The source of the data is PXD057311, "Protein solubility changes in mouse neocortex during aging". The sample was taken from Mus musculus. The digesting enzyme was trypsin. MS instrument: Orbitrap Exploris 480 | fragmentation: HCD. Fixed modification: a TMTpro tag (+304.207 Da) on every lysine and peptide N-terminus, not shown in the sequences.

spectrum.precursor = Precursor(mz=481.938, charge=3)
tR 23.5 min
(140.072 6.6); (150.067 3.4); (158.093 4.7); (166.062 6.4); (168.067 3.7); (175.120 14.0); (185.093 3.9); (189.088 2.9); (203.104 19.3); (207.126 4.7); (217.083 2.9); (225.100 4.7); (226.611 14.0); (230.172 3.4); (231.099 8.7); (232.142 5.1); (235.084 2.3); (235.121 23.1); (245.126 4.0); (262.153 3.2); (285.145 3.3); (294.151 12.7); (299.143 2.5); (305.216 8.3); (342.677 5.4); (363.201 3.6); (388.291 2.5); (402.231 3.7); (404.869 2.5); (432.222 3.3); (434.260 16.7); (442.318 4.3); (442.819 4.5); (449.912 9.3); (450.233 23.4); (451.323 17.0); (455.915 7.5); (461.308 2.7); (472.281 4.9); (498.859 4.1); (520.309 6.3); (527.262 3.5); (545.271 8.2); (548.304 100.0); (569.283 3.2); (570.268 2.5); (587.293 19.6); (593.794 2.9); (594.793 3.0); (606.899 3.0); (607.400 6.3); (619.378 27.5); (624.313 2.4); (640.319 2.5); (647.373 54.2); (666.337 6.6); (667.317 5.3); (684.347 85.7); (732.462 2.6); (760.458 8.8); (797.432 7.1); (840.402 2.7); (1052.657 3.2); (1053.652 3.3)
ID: ENVLPHSTSR
ID confidence: 99%
Elemental formula: C55[13C]7H103N17[15N]2O20 | Calculated mass: 1442.7802 Da | Share of listed intensity explained: 72% | Bonds covered: 9 of 9 | From protein: E3 ubiquitin-protein ligase HECW2 (Hecw2, Q6I6G8) | Taxon: Mus musculus | Order not fixed by the main ion series: none
Fragment annotation: 175.120 [y(1)]; 262.153 [y(2)]; 363.201 [y(3)]; 450.233 [y(4)]; 587.293 [y(5)]; 294.151 [y(5)²⁺]; 684.347 [y(6)]; 342.677 [y(6)²⁺]; 797.432 [y(7)]; 434.260 [b(1)]; 548.304 [b(2)]; 647.373 [b(3)]; 760.458 [b(4)]; 158.093 [y(1)-NH3]; 245.126 [y(2)-NH3]; 432.222 [y(4)-H2O]; 569.283 [y(5)-H2O]; 570.268 [y(5)-NH3]; 285.145 [y(5)-H2O²⁺]; 666.337 [y(6)-H2O]; 667.317 [y(6)-NH3]; 520.309 [a(2)]; 619.378 [a(3)]; 732.462 [a(4)]; 189.088 [internal-ST]; 207.126 [internal-PH-CO]; 225.100 [internal-HS]; 235.121 [internal-PH]; 305.216 [cleaved tag]